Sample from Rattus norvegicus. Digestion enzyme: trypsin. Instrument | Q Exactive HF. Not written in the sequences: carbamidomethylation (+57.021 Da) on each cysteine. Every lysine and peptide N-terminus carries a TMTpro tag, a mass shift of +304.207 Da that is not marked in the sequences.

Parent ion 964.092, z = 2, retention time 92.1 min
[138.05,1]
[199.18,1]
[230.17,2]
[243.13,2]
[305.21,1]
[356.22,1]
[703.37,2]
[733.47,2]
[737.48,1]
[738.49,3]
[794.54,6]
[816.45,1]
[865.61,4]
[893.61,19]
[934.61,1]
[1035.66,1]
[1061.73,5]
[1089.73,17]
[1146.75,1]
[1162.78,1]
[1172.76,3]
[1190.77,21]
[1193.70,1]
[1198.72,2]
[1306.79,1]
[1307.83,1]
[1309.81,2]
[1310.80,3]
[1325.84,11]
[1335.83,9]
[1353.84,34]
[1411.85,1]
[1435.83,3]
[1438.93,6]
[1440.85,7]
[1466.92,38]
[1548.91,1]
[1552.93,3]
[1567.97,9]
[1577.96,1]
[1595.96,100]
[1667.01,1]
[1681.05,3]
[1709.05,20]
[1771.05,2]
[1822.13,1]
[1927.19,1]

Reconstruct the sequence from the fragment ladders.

Precursor m/z 964.092 at 2+ works out to 1926.169 Da neutral mass.

For the b series, read from the N-terminus and start from a proton (1.007):
b2 794.54: +793.53 = possibly G + K(+304.21), after taking off the terminal +304.21
b3 893.61: +99.07 = V
b5 1089.73: +196.12 = possibly P + V
b6 1190.77: +101.04 = T
b7 1353.84: +163.07 = Y
b8 1466.92: +113.08 = L/I
b9 1595.96: +129.04 = E
b10 1709.05: +113.09 = L/I
b11 1822.13: +113.08 = L/I
From the end of the b ladder to the whole peptide (MH+, less water): 87.04 = S

The steps fix [gap 793.53]V[gap 196.12]TYLELLS, where a mass stands for residues that they leave open. L = Leu or Ile.

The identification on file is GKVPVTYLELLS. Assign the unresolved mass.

793.53 Da is (+304.21)-GK(+304.21), whose residues add up to 793.531.
196.12 Da is PV, whose residues add up to 196.121.
Peptide mass: 1926.169 Da (calculated).

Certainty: 99%
Fragment matches:
int(LE) 243.13
cleaved tag 305.21
int(LEL) 356.22
int(PVTYLE) 703.37
b2 794.54
a3 865.61
b3 893.61
a5 1061.73
b5 1089.73
a6 1162.78
b6-H2O 1172.76
b6 1190.77
a7 1325.84
b7-H2O 1335.83
b7 1353.84
a8 1438.93
b8 1466.92
y11-NH3 1548.91
a9 1567.97
b9-H2O 1577.96
b9 1595.96
a10 1681.05
b10 1709.05
b11 1822.13